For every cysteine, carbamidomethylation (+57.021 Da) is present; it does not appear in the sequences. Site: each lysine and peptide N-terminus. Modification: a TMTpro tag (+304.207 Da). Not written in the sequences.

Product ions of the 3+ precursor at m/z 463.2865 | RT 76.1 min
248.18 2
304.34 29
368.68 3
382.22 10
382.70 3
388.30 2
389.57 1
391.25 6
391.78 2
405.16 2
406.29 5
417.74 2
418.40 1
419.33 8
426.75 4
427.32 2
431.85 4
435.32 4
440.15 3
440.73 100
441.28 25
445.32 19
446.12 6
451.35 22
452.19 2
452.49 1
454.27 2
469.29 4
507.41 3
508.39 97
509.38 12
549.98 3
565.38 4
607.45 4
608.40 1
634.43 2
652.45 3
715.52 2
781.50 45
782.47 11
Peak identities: 440.73: b(5)²⁺ | 508.39: y(2) | 781.50: b(4) | 304.34: y(3)²⁺ | 451.35: y(1) | 509.38: y(2)+i | 782.47: b(4)+i | 382.22: b(4)-H2O²⁺ | 391.25: b(4)²⁺ | 431.85: b(5)-H2O²⁺ | 607.45: y(3) | 565.38: b(2) | 368.68: y(4)²⁺ | 652.45: b(3) | 634.43: b(3)-H2O | 608.40: y(3)+i
Plausible peptides: {"FLSEVGK": "99%"}
Molecular formula: C52[13C]14H108N10[15N]4O17; Bonds covered: 5 of 6; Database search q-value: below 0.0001; Neutral mass: 1386.838 Da

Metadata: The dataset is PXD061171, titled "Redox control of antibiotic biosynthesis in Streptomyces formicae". Taxon: Streptomyces formicae. Experimental condition: material: whole-cell biomass; medium: SFM agar; time: 5 days growth. Protein digestion was performed with trypsin. Run on Orbitrap Eclipse, fragmented with CID. Fragment tolerance: 0.5 m/z.